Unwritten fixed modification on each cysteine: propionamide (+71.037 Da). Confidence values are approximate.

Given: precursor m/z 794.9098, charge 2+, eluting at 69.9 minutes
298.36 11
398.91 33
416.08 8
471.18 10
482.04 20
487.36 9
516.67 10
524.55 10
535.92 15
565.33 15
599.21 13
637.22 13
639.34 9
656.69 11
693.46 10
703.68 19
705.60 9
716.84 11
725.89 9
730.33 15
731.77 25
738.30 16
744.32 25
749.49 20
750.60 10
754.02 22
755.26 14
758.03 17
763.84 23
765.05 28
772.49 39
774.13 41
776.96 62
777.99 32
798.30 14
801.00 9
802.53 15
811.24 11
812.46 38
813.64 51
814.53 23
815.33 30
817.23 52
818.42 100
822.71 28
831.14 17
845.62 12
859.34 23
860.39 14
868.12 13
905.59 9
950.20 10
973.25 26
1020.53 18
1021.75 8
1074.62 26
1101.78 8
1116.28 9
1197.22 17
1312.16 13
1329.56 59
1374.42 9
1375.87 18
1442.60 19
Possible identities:
#1 NVSDVTGVSQDNLLK	0.99
PTMs: none
Theoretical neutral mass: 1587.8104 Da
Intensity explained: 27%
Backbone bonds with an ion: 8 of 14
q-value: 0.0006
Species: Desulfovibrio falkowii
Measured neutral mass: 1587.805 Da
Order not shown by the fragments: N1-V2, S3-D4, G7-V8, Q10-L13
Fragment ions:
298.36 11 ?
398.91 33 b4-NH3+
416.08 8 b4+
471.18 10 ?
482.04 20 ?
487.36 9 y4+ or y9++
516.67 10 ?
524.55 10 ?
535.92 15 ?
565.33 15 ?
599.21 13 b6-NH3+
637.22 13 ?
639.34 9 ?
656.69 11 ?
693.46 10 ?
703.68 19 ?
705.60 9 ?
716.84 11 ?
725.89 9 ?
730.33 15 y6+
731.77 25 ?
738.30 16 ?
744.32 25 ?
749.49 20 ?
750.60 10 ?
754.02 22 ?
755.26 14 ?
758.03 17 ?
763.84 23 ?
765.05 28 ?
772.49 39 b8+
774.13 41 ?
776.96 62 ?
777.99 32 ?
798.30 14 ?
801.00 9 ?
802.53 15 ?
811.24 11 ?
812.46 38 ?
813.64 51 ?
814.53 23 ?
815.33 30 ?
817.23 52 y7+
818.42 100 ?
822.71 28 ?
831.14 17 ?
845.62 12 ?
859.34 23 b9+
860.39 14 b9+ iso1
868.12 13 ?
905.59 9 ?
950.20 10 ?
973.25 26 y9+
1020.53 18 ?
1021.75 8 ?
1074.62 26 y10+
1101.78 8 ?
1116.28 9 ?
1197.22 17 ?
1312.16 13 ?
1329.56 59 b13+
1374.42 9 ?
1375.87 18 y13+
1442.60 19 b14+

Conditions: Sample source (organism): Desulfovibrio falkowii. Conditions of this sample: strain: G11 (DSM 7057); material: cells; medium: heterotrophic (acetate/H2/CO2/sulphate); time: late exponential phase. The proteins underwent trypsin digestion. Instrument = LTQ Orbitrap; fragmentation = CID. Fragment masses are of low resolution, good to about 0.5 m/z.